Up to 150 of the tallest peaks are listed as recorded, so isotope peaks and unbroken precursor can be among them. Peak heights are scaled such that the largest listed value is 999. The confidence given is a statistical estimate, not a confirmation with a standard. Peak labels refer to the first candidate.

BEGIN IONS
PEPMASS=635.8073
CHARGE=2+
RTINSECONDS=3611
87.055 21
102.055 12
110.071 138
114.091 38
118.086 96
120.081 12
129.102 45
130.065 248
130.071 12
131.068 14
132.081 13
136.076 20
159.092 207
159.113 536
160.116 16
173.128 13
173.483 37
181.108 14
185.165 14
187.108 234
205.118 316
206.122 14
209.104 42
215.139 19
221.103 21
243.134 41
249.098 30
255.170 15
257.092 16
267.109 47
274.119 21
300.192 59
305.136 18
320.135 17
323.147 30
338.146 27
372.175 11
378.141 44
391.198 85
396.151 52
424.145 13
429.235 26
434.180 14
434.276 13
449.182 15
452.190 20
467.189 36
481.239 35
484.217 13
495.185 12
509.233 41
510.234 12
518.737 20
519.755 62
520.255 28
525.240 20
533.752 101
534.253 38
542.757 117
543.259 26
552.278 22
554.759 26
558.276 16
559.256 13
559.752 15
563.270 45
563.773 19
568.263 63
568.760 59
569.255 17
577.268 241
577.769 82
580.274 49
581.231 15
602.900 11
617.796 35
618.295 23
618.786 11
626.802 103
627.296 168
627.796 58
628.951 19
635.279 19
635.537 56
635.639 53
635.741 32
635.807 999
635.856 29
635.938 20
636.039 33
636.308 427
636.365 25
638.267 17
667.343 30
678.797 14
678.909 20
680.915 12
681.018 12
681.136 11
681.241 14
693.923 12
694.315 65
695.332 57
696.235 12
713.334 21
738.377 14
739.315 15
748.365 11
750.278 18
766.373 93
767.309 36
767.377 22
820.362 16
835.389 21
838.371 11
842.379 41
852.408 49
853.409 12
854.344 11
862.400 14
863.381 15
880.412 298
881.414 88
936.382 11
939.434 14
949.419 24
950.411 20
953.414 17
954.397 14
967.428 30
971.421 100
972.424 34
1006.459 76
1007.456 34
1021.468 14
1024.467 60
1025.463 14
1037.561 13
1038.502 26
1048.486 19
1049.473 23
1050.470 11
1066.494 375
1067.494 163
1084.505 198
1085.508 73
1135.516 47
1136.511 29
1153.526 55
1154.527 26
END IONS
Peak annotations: y(1) = 118.086 | y(2) = 205.118 | y(3) = 391.198 | y(6) = 713.334 | y(7) = 842.379 | y(8) = 971.421 | y(9) = 1084.505 | y(9)^2+ = 542.757 | b(2) = 187.108 | b(3) = 300.192 | b(4) = 429.235 | b(5) = 558.276 | b(6) = 695.332 | b(7) = 766.373 | b(8) = 880.412 | b(9) = 1066.494 | b(9)^2+ = 533.752 | b(10) = 1153.526 | b(10)^2+ = 577.268 | y(5)-NH3 = 559.256 | y(8)-H2O = 953.414 | y(8)-NH3 = 954.397 | b(7)-H2O = 748.365 | b(8)-H2O = 862.400 | b(8)-NH3 = 863.381 | b(9)-H2O = 1048.486 | b(9)-NH3 = 1049.473 | b(9)-NH3^2+ = 525.240 | b(10)-H2O = 1135.516 | b(10)-H2O^2+ = 568.263 | a(2) = 159.113 | a(6) = 667.343 | a(7) = 738.377 | a(9) = 1038.502 | parent-H2O^2+ = 626.802 | parent-NH3^2+ = 627.296 | parent^2+ = 635.807 | int(HA-CO) = 181.108 | int(HA) = 209.104 | int(IE-CO) = 215.139 | int(IE) = 243.134 | int(EH-H2O) = 249.098 | int(EH) = 267.109 | int(WS) = 274.119 | int(EHA-H2O) = 320.135 | int(HAN) = 323.147 | int(EHA) = 338.146 | int(IEE) = 372.175 | int(EEH-H2O) = 378.141 | int(EEH) = 396.151 | int(EHAN) = 452.190 | int(EEHA) = 467.189 | int(IEEH) = 509.233 | imm N = 87.055 | imm E = 102.055 | imm H = 110.071 | imm W = 159.092 | a(2) isotope = 160.116 | y(2) isotope = 206.122 | int(IEEH) isotope = 510.234 | b(9)^2+ isotope = 534.253 | y(9)^2+ isotope = 543.259 | b(10)-H2O^2+ isotope = 568.760 | b(10)^2+ isotope = 577.769 | parent-NH3^2+ isotope = 627.796 | b(7) isotope = 767.377 | b(8) isotope = 881.414 | y(8) isotope = 972.424 | b(9)-NH3 isotope = 1050.470 | b(9) isotope = 1067.494 | y(9) isotope = 1085.508 | b(10)-H2O isotope = 1136.511 | b(10) isotope = 1154.527
Shortlist:
* SVIEEHANWSV 99%
Modifications: none
Formula: C56H83N15O19
Calculated monoisotopic mass: 1269.5990 Da
Precursor mass error: +0.9 ppm
Explained intensity: 72%
Protein's organism: Homo sapiens
Neutral mass: 1269.600 Da
Residues the ladder does not order: S1-V2

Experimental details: The sample originates from Homo sapiens. The peptides were analyzed without enzymatic digestion. The instrument was Orbitrap Fusion, and the fragmentation method was HCD.